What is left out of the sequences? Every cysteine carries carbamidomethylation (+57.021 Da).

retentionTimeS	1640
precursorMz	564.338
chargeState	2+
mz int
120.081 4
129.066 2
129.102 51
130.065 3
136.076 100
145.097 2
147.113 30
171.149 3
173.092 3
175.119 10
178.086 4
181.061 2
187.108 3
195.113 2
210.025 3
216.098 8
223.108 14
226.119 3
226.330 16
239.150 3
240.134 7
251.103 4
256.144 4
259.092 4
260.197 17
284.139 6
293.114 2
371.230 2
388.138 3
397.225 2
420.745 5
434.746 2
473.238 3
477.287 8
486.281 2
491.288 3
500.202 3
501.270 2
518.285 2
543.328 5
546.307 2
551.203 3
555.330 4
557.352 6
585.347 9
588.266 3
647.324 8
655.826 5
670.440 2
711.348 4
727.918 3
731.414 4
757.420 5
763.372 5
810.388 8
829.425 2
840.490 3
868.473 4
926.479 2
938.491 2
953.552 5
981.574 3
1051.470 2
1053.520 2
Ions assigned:
mz,ion
129.102,y1-H2O
147.113,y1
260.197,y2
284.139,b3-NH3
397.225,int. PWL
434.746,b8++
477.287,y9-H2O++
486.281,b5
491.288,b9++
543.328,y4
555.330,parent-H2O++
557.352,a6
585.347,b6
840.490,a8
868.473,b8
953.552,y9-H2O
981.574,b9
Assignment: RGSGKVPWLK, 90%
Chemical formula: C52H86N16O12 | Theoretical neutral mass: 1126.6611 Da | Bonds covered: 4 of 9 | Protein match: Myelin basic protein (Mbp, P02688) | Protein's organism: Rattus norvegicus | Order not fixed by the main ion series: R1-K5, P7-W8

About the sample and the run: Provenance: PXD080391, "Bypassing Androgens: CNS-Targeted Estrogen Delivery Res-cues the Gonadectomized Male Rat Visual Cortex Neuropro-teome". The material is from Rattus norvegicus. Recorded for this sample: strain: Brown Norway; material: visual cortex; treatment: orchiectomy. The digesting enzyme was trypsin. Recorded on Orbitrap Exploris 480.